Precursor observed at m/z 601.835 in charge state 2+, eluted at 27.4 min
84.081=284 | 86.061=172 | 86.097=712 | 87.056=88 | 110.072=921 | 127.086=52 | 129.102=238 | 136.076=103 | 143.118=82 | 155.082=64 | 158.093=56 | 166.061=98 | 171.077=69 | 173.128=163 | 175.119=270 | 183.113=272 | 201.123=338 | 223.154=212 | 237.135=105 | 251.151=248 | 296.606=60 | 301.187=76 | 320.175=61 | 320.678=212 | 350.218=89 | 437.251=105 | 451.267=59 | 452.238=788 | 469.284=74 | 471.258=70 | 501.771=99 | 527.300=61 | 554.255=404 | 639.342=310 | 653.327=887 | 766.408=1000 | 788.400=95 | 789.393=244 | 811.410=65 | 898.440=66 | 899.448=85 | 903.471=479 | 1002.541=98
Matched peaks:
86.10	immonium L/I
110.07	immonium H
136.08	immonium Y
158.09	y1-NH3
173.13	a2
175.12	y1
183.11	b2-H2O
201.12	b2
223.15	int HL-CO
237.14	int VH
251.15	int HL
350.22	int VHL
437.25	b4
451.27	int TVHL
452.24	y7(2+)
501.77	y8(2+)
554.26	y4
653.33	y5
766.41	y6
903.47	y7
1002.54	y8
Peptide call: VTVHLVYSER
How sure: very strong
Next best: nothing close
Chemical formula: C54H87N15O16
Theoretical neutral mass: 1201.6455 Da
Protein's organism: Mus musculus
Neutral mass: 1201.655 Da
Order not shown by the fragments: V1-T2, Y7-E9

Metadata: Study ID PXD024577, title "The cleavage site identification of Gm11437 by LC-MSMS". Taxonomy: Mus musculus. The study aims to find the cleavage site that produces Famsin, the N-terminal cleavage product of the single-transmembrane protein Gm11437. The N-terminal product was purified from the culture medium of Sf9 insect cells infected with Gm11437-FLAG-His. The protein gel band was digested with different protease combinations and analysed by LC-MS/MS to map its sequence. Sample conditions: strain: Sf9 cells; material: purified protein from culture medium (gel band); genotype: expression of mouse Gm11437-FLAG-His; extract: in-gel digestion. Enzyme used for proteolysis: trypsin. What were the spectra measured on? Q Exactive.